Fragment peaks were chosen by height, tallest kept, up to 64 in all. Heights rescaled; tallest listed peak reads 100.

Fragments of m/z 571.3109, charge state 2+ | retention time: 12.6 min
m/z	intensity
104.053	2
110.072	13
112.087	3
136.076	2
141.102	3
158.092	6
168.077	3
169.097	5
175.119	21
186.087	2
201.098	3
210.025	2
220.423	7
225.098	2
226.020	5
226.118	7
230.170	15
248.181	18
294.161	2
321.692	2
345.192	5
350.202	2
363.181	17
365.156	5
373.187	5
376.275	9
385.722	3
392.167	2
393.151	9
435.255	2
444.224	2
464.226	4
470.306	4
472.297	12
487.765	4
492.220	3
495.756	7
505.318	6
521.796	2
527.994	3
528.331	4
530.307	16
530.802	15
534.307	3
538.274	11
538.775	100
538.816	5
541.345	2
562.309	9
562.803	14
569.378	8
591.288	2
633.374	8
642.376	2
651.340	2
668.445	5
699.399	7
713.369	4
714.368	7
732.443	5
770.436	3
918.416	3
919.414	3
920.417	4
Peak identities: imm(M) at 104.05 | imm(H) at 110.07 | imm(R-NH3) at 112.09 | a2+ at 158.09 | b2-H2O+ at 168.08 | y1+ at 175.12 | b2+ at 186.09 | b4-H2O+ at 392.17 | b4-NH3+ at 393.15 | y7++ at 435.26 | y4-CH4SO+ at 470.31 | b5-NH3+ at 492.22 | y4+ at 534.31 | precursor-H2O++ at 562.31 | precursor-NH3++ at 562.80 | y5-CH4SO+ at 569.38 | b6-NH3+ at 591.29 | y5+ at 633.37 | y6-CH4SO+ at 668.45 | y6+ at 732.44
Suggested sequence: QGSHVVLM(ox)VR 99%
Molecular formula: C48H84N16O14S; Precursor error: -0.1 ppm; Protein: Anti-sigma factor antagonist (DQK91_04905, A0A6P1ZNU3); Protein positions: 10-19; Species: Oceanidesulfovibrio marinus; Precursor neutral mass: 1140.607 Da; Order not shown by the fragments: Q1-G2, L7-V9

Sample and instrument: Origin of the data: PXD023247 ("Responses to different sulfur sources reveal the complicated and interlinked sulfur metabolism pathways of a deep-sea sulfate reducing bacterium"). Organism(s): Oceanidesulfovibrio marinus. Experimental condition: run type: fraction series; strain: CS1; material: cells. Protease used: trypsin. The instrument in this experiment was Q Exactive Plus; ions were fragmented by HCD.